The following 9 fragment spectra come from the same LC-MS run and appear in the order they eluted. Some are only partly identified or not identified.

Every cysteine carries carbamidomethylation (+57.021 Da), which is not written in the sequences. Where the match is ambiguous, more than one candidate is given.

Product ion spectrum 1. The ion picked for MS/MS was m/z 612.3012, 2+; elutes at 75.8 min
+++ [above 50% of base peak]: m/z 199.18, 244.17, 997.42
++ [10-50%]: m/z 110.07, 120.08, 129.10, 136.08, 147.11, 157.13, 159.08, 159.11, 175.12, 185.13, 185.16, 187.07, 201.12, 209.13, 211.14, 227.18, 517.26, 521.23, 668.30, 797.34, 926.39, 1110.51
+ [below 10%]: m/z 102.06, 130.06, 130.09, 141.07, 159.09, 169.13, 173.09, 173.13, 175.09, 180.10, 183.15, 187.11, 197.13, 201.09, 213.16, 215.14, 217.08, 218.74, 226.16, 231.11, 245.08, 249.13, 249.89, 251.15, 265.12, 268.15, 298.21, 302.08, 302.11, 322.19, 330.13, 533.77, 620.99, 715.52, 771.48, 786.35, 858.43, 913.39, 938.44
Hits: {"ILAEEFGW[+15.9949]DK": "70%", "other": "30%"}
Precursor neutral mass: 1222.588 Da
Assignments: y1 147.11 | y4 521.23 | y5 668.30 | y6 797.34 | y7 926.39 | y8 997.42 | y9 1110.51 | b2 227.18 | b3 298.21 | y1-H2O 129.10 | y1-NH3 130.09 | a2 199.18 | int. LA-CO 157.13 | int. AE-CO 173.09 | int. LA 185.13 | int. AE 201.09 | int. AEE 330.13 | immonium E 102.06 | immonium F 120.08 | immonium W 159.09

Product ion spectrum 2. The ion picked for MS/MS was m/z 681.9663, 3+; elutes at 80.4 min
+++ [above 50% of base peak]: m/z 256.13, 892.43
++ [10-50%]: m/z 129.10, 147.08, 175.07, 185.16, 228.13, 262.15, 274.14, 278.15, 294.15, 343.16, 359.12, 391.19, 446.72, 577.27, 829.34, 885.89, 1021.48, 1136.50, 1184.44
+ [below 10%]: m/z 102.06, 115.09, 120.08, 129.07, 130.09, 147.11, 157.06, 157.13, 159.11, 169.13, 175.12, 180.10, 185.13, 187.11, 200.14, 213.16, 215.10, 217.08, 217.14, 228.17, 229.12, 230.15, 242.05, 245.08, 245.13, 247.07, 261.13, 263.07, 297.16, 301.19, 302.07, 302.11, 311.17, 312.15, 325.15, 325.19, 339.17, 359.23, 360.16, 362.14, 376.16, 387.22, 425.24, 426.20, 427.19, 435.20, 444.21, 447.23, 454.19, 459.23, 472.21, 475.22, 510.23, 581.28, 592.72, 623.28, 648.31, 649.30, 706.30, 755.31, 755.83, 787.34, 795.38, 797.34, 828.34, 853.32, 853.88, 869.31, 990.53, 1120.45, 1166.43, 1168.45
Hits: {"SSVLMDVKPW[+31.9898]DDETDM[+15.9949]K": "80%", "SSVLM[+15.9949]DVKPW[+31.9898]DDETDMK": "5%"}
Precursor neutral mass: 2042.877 Da
Assignments under the best match: y1 147.11 | y2 294.15 | y4 510.23 | y7 869.31 | y9 1184.44 | y9²⁺ 592.72 | y11²⁺ 706.30 | y13²⁺ 829.34 | y14²⁺ 885.89 | b2 175.07 | b3 274.14 | b4 387.22 | y1-H2O 129.10 | y1-NH3 130.09 | y2-CH4SO 230.15 | y9-H2O 1166.43 | y13-CH4SO²⁺ 797.34 | y14-CH4SO²⁺ 853.88 | b2-H2O 157.06 | b3-H2O 256.13 | a2 147.08 | a4 359.23 | int. LMD 360.16 | int. VLMD 459.23 | immonium E 102.06

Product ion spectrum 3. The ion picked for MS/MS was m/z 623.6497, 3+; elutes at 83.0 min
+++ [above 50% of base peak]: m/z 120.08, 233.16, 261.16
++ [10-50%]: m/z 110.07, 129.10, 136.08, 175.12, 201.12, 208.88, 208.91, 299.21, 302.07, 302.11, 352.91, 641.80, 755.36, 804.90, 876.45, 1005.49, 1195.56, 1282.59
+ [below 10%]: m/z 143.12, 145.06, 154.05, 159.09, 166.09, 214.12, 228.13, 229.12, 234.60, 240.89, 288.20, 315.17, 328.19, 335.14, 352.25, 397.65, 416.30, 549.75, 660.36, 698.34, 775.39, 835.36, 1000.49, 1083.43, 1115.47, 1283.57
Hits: {"LFVGGISW[+3.9949]ETDEDKLR": "90%"}
Modified residues: oxidation to kynurenine on W8; Formula: C83H129N21O28; Precursor neutral mass: 1867.927 Da; Order not shown by the fragments: L1-F2, E12-D13
Assignments: y1 175.12 | y2 288.20 | y3 416.30 | y5 660.36 | y6 775.39 | y7 876.45 | y8 1005.49 | y9 1195.56 | y10 1282.59 | y10²⁺ 641.80 | y11²⁺ 698.34 | y13²⁺ 755.36 | y14²⁺ 804.90 | b2 261.16 | a2 233.16 | int. IS 201.12 | int. VGG 214.12 | int. GGI 228.13 | int. GGIS 315.17 | immonium F 120.08 | immonium W 159.09

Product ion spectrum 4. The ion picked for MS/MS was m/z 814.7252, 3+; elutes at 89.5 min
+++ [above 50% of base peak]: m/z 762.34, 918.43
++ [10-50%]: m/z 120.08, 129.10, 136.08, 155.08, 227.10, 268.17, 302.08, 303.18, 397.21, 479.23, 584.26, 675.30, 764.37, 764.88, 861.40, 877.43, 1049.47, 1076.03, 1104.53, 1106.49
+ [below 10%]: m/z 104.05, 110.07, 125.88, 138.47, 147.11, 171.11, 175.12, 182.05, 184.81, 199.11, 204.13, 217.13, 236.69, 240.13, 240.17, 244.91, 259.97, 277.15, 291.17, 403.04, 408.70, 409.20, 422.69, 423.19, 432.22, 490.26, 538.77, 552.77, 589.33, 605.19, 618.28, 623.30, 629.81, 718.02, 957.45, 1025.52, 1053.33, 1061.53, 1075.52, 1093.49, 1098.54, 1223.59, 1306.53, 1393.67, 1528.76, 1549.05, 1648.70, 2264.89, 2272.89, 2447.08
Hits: {"EKAVAEN[+0.9840]GFLYLGMGVSGGEEGAR": "90%"}
Modified residues: deamidation on N7; Formula: C105H164N28O37S; Precursor neutral mass: 2441.154 Da; Order not shown by the fragments: E1-Y11, G19-E20, G22-A23
Assignments: y1 175.12 | y3 303.18 | y4 432.22 | y6 618.28 | y7 675.30 | y8 762.34 | y9 861.40 | y10 918.43 | y11 1049.47 | y12 1106.49 | b11 1223.59 | y9-NH3²⁺ 422.69 | b2-H2O 240.13 | int. AV 171.11 | int. LY 277.15 | immonium M 104.05 | immonium F 120.08 | immonium Y 136.08

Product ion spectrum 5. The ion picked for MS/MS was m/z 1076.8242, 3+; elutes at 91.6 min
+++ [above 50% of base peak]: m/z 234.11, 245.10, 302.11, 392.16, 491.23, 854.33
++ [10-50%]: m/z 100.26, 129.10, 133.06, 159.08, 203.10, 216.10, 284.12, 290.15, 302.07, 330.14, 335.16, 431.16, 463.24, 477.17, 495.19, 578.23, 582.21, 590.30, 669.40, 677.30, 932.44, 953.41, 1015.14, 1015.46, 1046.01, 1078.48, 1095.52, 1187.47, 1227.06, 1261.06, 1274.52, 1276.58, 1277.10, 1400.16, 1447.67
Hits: {"DAPM[+15.9949]FVVGVNEHEYKSDLDIVSNASCTTN": "90%"}
Modified residues: oxidation on M4; Formula: C136H210N36O51S2; Precursor neutral mass: 3227.451 Da; Peptide ends: one end was not made by the enzyme; Order not shown by the fragments: D1-P3, G8-V9, N10-I20, S22-A24
Assignments: y1 133.06 | y2 234.11 | y3 335.16 | y4 495.19 | y5 582.21 | y8 854.33 | y9 953.41 | y22²⁺ 1227.06 | y23²⁺ 1276.58 | b3 284.12 | b4 431.16 | b5 578.23 | b6 677.30 | b9 932.44 | b26²⁺ 1447.67 | y2-H2O 216.10 | y4-H2O 477.17 | b18-H2O²⁺ 1015.46 | a2 159.08 | int. TT 203.10 | int. PM[+15.9949] 245.10 | int. PM[+15.9949]F 392.16 | int. PM[+15.9949]FV 491.23 | int. PM[+15.9949]FVV 590.30

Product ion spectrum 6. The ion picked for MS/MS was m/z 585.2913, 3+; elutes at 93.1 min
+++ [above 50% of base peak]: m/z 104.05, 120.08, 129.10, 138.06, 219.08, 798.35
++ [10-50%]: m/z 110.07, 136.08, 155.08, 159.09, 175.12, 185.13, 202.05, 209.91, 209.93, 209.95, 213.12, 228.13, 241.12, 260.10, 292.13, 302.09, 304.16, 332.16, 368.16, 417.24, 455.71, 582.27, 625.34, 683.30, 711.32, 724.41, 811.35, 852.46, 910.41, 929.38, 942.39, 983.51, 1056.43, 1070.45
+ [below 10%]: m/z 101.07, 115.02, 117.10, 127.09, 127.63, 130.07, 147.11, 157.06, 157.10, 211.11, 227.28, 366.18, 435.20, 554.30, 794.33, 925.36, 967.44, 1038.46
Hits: {"AM[+15.9949]LAGYFMQVAHLER at M+1": "99%"}
Modified residues: oxidation on M2; Formula: C78H121N21O21S2; Precursor neutral mass: 1752.852 Da (M+1 peak); Order not shown by the fragments: A1-M2, A4-F7, M8-Q9
Assignments: y1 175.12 | y2 304.16 | y3 417.24 | y4 554.30 | y5 625.34 | y6 724.41 | y8 983.51 | b2 219.08 | b3 332.16 | b2-CH4SO 155.08 | int. AGY 292.13 | int. GYF 368.16 | immonium Q 101.07 | immonium M 104.05 | immonium H 110.07 | immonium F 120.08 | immonium Y 136.08

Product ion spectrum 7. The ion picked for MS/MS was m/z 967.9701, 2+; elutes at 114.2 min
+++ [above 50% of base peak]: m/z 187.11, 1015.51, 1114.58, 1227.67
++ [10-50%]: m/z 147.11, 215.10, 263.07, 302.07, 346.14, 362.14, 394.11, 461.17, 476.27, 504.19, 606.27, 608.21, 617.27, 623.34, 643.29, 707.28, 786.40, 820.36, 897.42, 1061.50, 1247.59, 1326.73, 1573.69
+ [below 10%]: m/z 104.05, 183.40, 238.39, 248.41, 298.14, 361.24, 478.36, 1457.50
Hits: {"DVMDM[+15.9949]VLVTQYFDTLK at M+1": "95%"}
Modified residues: oxidation on M5; Formula: C86H136N18O28S2; Precursor neutral mass: 1933.926 Da (M+1 peak); Order not shown by the fragments: D1-V2, T9-Q10, T14-L15
Assignments: y1 147.11 | y3 361.24 | y4 476.27 | y5 623.34 | y6 786.40 | y8 1015.51 | y9 1114.58 | y10 1227.67 | y11 1326.73 | b2 215.10 | b3 346.14 | b4 461.17 | b5 608.21 | b6 707.28 | b7 820.36 | b13 1573.69 | a2 187.11 | int. DM[+15.9949] 263.07 | int. DM[+15.9949]V 362.14 | int. MDM[+15.9949] 394.11 | immonium M 104.05

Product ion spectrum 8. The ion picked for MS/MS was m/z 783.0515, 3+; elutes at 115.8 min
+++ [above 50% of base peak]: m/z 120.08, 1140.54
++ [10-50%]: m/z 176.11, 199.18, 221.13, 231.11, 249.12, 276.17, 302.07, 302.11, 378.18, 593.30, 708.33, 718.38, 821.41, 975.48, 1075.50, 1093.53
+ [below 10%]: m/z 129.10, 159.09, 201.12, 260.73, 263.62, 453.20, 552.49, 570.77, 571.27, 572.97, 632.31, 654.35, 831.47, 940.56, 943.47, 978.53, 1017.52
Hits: {"FTFPERPGALM[+15.9949]NFLDSFSPR at M+2": "85%", "other": "15%"}
Modified residues: oxidation on M11; Formula: C108H157N27O30S; Precursor neutral mass: 2346.133 Da (M+2 peak); Order not shown by the fragments: F1-T2, P4-M11, N12-F13, S16-R20
Assignments: y5 593.30 | y6 708.33 | y7 821.41 | y17²⁺ 975.48 | b2 249.12 | b11²⁺ 632.31 | y17-CH4SO²⁺ 943.47 | b2-H2O 231.11 | b3-H2O 378.18 | a2 221.13 | immonium F 120.08

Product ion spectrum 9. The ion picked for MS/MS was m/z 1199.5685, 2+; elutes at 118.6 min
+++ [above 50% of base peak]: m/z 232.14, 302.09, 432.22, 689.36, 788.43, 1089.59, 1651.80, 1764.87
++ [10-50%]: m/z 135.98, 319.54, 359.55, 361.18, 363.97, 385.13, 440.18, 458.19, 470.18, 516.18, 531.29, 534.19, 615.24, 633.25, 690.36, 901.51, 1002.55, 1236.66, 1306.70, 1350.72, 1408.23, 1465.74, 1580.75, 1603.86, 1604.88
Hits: {"EASDMVLADDNFSTIVSAVAEGR at M+1": "99%"}
Modified residues: none; Formula: C100H161N27O39S; Precursor neutral mass: 2397.122 Da (M+1 peak); Order not shown by the fragments: E1-M5, S17-A18, G22-R23
Assignments: y2 232.14 | y3 361.18 | y4 432.22 | y5 531.29 | y7 689.36 | y8 788.43 | y9 901.51 | y10 1002.55 | y11 1089.59 | y12 1236.66 | y13 1350.72 | y14 1465.74 | y15 1580.75 | y16 1651.80 | y17 1764.87 | b5 534.19 | b6 633.25 | b4-H2O 385.13 | b5-H2O 516.18 | b6-H2O 615.24

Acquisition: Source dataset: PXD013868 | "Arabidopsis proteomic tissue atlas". Sample source (organism): Arabidopsis thaliana. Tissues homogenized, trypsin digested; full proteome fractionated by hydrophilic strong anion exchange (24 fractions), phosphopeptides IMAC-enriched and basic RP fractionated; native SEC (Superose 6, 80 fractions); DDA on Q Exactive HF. Sample conditions: strain: Columbia-0; genotype: wild type. The sample was digested using trypsin. Spectra were recorded on Q Exactive HF using HCD fragmentation.